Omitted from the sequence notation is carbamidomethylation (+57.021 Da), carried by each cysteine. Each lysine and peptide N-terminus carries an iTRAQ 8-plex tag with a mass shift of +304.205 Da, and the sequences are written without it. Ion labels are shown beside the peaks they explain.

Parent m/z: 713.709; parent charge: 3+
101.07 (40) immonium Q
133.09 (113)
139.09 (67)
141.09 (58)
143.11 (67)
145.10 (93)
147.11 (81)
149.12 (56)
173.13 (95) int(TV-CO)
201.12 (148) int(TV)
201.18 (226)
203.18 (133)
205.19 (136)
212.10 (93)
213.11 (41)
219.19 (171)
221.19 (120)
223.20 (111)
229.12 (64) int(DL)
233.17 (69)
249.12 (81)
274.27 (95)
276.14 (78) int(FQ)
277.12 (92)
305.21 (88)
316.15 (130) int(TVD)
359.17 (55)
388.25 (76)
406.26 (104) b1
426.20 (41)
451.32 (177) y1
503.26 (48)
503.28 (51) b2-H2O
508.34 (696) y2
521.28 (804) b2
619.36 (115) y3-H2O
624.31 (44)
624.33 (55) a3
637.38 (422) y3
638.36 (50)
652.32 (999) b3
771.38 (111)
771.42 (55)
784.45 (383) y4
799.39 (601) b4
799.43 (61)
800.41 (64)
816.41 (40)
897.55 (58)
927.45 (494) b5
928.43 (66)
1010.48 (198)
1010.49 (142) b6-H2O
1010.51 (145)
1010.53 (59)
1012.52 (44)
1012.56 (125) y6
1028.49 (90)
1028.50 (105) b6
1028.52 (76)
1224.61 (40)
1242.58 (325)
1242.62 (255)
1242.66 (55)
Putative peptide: TDMFQTVDLFEGK
Chance of being right: 99%
Modifications: only the fixed ones | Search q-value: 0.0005 | Precursor neutral mass: 2138.105 Da | Stretches of unproven order: D8-L9

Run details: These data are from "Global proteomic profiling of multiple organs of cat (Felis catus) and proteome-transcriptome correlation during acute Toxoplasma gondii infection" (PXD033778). Source species: Felis catus. Sample conditions: time: 7 days post-infection. Proteolysis was carried out with trypsin. The mass spectrometer used for acquisition was TripleTOF 5600.